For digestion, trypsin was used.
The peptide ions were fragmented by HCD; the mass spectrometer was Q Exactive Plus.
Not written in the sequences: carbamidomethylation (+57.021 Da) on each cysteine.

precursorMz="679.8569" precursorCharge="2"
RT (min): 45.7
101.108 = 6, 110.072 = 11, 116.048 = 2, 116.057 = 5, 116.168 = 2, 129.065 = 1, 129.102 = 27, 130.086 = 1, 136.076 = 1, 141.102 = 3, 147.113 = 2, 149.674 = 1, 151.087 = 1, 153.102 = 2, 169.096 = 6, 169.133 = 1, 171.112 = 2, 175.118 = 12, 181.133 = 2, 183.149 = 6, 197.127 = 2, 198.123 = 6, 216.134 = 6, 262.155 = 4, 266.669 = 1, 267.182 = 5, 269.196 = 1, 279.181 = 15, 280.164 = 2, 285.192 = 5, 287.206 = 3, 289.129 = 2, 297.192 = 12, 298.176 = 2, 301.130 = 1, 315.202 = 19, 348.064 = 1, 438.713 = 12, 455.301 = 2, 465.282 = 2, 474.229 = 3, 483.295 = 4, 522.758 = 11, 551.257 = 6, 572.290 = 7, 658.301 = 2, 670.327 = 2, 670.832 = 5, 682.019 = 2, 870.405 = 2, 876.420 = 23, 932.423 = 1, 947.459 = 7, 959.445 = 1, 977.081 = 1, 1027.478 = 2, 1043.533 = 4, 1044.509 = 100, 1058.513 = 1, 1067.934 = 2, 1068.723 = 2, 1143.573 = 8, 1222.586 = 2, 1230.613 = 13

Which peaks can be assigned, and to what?
y(1) +R	175.118
y(5)	551.257
y(8) +PVE	876.420
y(8)(2+)	438.713
y(9) +A	947.459
y(9)(2+)	474.229
y(10) +P	1044.509
y(10)(2+)	522.758
y(11) +V	1143.573
y(11)(2+)	572.290
y(12) +S	1230.613
b(2) +KS	216.134
b(3) +V	315.202
b(5) +PA	483.295
y(10)-NH3	1027.478
b(2)-H2O	198.123
b(3)-H2O	297.192
b(3)-NH3	298.176
b(5)-H2O	465.282
a(1)	101.108
a(3)	287.206
internal-PA-CO	141.102
internal-PA	169.096
internal-VP-CO	169.133
internal-VP	197.127

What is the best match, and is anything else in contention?
KSVPAPVEGFGDR
Match confidence: near certain, 99%

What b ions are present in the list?
b2, b3 and b5.

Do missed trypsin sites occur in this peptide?
1 in total, after K1.